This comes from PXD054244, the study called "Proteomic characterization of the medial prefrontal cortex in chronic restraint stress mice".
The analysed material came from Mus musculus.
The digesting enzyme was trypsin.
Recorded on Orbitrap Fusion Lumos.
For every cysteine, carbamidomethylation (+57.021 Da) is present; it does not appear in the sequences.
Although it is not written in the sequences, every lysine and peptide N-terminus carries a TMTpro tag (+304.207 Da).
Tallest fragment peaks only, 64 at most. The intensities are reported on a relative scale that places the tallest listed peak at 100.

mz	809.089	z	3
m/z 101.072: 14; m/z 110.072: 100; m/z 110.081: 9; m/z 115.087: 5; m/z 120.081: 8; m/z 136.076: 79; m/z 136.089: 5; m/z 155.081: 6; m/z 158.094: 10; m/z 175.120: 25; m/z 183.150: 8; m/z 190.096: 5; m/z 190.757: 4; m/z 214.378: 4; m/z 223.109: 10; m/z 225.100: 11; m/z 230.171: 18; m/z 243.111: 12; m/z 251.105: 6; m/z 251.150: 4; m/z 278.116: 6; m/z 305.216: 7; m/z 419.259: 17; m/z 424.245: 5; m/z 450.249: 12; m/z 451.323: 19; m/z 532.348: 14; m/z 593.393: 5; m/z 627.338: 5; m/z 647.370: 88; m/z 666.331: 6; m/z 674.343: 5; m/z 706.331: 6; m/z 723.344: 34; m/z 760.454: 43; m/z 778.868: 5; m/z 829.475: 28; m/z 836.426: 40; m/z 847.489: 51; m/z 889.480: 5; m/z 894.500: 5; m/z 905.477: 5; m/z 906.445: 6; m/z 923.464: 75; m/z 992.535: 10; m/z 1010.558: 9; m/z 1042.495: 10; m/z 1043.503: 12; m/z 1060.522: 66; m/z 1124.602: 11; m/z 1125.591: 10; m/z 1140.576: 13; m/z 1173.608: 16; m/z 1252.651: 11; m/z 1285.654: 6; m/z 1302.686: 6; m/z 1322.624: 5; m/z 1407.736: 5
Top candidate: NLDLSYNQLHSLGSEQFR
Confidence: near certain, 99%
Share of listed intensity explained: 84% | Bonds covered: 15 of 17 | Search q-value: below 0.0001 | From protein: Leucine-rich repeat transmembrane neuronal protein 3 (Lrrtm3, Q8BZ81) | Precursor neutral mass: 2424.245 Da | Residues whose order the peaks leave open: S14-E15, Q16-F17
Marked peaks:
m/z 101.072: 14 <Q immonium>; m/z 110.072: 100 <H immonium>; m/z 110.081: 9 <none>; m/z 115.087: 5 <none>; m/z 120.081: 8 <F immonium>; m/z 136.076: 79 <Y immonium>; m/z 136.089: 5 <none>; m/z 155.081: 6 <none>; m/z 158.094: 10 <y1-NH3>; m/z 175.120: 25 <y1>; m/z 183.150: 8 <none>; m/z 190.096: 5 <none>; m/z 190.757: 4 <none>; m/z 214.378: 4 <none>; m/z 223.109: 10 <internal SY-CO>; m/z 225.100: 11 <internal HS>; m/z 230.171: 18 <none>; m/z 243.111: 12 <internal NQ>; m/z 251.105: 6 <internal SY>; m/z 251.150: 4 <internal LH>; m/z 278.116: 6 <internal YN>; m/z 305.216: 7 <cleaved tag>; m/z 419.259: 17 <b1>; m/z 424.245: 5 <none>; m/z 450.249: 12 <y3>; m/z 451.323: 19 <none>; m/z 532.348: 14 <b2>; m/z 593.393: 5 <none>; m/z 627.338: 5 <none>; m/z 647.370: 88 <b3>; m/z 666.331: 6 <y5>; m/z 674.343: 5 <none>; m/z 706.331: 6 <y6-NH3>; m/z 723.344: 34 <y6>; m/z 760.454: 43 <b4>; m/z 778.868: 5 <none>; m/z 829.475: 28 <b5-H2O>; m/z 836.426: 40 <y7>; m/z 847.489: 51 <b5>; m/z 889.480: 5 <none>; m/z 894.500: 5 <none>; m/z 905.477: 5 <none>; m/z 906.445: 6 <y8-NH3>; m/z 923.464: 75 <y8>; m/z 992.535: 10 <b6-H2O>; m/z 1010.558: 9 <b6>; m/z 1042.495: 10 <y9-H2O>; m/z 1043.503: 12 <y9-NH3>; m/z 1060.522: 66 <y9>; m/z 1124.602: 11 <b7>; m/z 1125.591: 10 <none>; m/z 1140.576: 13 <none>; m/z 1173.608: 16 <y10>; m/z 1252.651: 11 <b8>; m/z 1285.654: 6 <none>; m/z 1302.686: 6 <none>; m/z 1322.624: 5 <none>; m/z 1407.736: 5 <none>